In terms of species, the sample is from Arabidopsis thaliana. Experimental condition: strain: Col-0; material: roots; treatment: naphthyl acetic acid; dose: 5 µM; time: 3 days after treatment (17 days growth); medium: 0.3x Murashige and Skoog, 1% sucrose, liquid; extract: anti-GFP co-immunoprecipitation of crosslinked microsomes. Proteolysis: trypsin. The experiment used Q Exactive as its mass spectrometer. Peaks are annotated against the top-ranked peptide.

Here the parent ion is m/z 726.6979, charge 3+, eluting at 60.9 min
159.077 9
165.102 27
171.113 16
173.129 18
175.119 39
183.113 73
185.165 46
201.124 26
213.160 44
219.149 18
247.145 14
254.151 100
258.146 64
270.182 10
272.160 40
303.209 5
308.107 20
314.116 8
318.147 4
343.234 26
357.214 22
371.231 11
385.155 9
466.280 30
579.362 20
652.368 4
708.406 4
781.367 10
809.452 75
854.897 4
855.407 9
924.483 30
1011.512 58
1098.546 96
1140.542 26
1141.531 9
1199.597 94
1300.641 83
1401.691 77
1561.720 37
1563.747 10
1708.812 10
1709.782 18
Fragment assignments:
159.077	int SA
171.113	int AV
173.129	a2
175.119	y1
183.113	b2-H2O
201.124	b2
219.149	int VF-CO
247.145	int VF
254.151	b3-H2O
258.146	int SAV
270.182	int AVV
272.160	b3
308.107	int FC[+57.0215]
343.234	a4
357.214	int SAVV
371.231	b4
466.280	y3
579.362	y4
708.406	y5
781.367	y13^2
809.452	y6
854.897	y14^2
924.483	y7
1011.512	y8
1098.546	y9
1199.597	y10
1300.641	y11
1401.691	y12
1561.720	y13
Candidates, best first:
#1 ISAVVFC[+57.0215]TTTSSDTEIYKR (confidence 99%)
Error: +2.0 ppm
Intensity explained: 83%
Bonds covered: 16 of 18
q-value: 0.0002
Measured neutral mass: 2177.072 Da